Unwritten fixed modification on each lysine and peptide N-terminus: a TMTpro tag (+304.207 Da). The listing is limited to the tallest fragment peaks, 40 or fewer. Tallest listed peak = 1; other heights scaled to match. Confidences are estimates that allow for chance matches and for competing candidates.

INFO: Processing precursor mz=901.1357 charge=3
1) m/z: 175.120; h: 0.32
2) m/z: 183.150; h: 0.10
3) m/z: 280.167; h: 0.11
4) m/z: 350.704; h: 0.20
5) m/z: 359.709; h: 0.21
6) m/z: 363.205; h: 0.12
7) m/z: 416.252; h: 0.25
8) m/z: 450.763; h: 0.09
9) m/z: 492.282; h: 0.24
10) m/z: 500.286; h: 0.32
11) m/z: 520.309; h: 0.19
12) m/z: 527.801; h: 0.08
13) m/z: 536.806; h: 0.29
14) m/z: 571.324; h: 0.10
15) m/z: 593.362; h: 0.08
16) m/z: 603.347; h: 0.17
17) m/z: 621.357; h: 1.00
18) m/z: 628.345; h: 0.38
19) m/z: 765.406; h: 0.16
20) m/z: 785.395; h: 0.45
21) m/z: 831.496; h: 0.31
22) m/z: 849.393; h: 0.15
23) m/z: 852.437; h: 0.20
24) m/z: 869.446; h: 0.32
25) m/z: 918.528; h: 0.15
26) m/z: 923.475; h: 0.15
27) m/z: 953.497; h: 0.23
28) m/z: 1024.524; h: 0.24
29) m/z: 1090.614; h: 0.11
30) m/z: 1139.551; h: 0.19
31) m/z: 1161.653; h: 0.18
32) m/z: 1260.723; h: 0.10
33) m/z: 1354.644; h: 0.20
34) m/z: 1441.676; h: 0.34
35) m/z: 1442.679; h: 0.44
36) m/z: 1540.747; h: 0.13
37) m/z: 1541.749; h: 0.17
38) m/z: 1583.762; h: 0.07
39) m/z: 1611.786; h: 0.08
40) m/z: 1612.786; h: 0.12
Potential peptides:
#1 SQTPLSTAAVSSQDTASHGAPLDR [0.99]
PTMs: only the fixed ones
Chemical formula: C106[13C]7H186N32[15N]2O42
Calculated monoisotopic mass: 2700.3639 Da
Precursor mass error: +7.9 ppm
Bond coverage: 17 of 23
From protein: Regulating synaptic membrane exocytosis protein 1 (Rims1, Q99NE5)
Residues: 241-264
Organism: Mus musculus
Precursor neutral mass: 2700.385 Da
Ions assigned:
y1	175.120
y4	500.286
y5	571.324
y6	628.345
y7	765.406
y8	852.437
y9	923.475
y10	1024.524
y11	1139.551
y13	1354.644
y14	1441.676
y15	1540.747
y16	1611.786
b2	520.309
b3	621.357
b5	831.496
b6	918.528
b8	1090.614
b9	1161.653
b10	1260.723
b3-H2O	603.347
a3	593.362
y14 13C	1442.679
y15 13C	1541.749
y16 13C	1612.786

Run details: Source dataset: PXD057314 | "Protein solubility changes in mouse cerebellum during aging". The sample material stems from Mus musculus. The study examines how protein solubility in mouse cerebellum changes with age, profiling soluble and insoluble (insolubilome) tissue fractions. Samples were pooled in one 18-plex TMT set, and each run is one basic pH reverse phase fraction of that pooled mix. Conditions of this sample: run type: fraction series; material: cerebellum; fraction: 54. Cleavage enzyme: trypsin. Instrument: Orbitrap Exploris 480, HCD.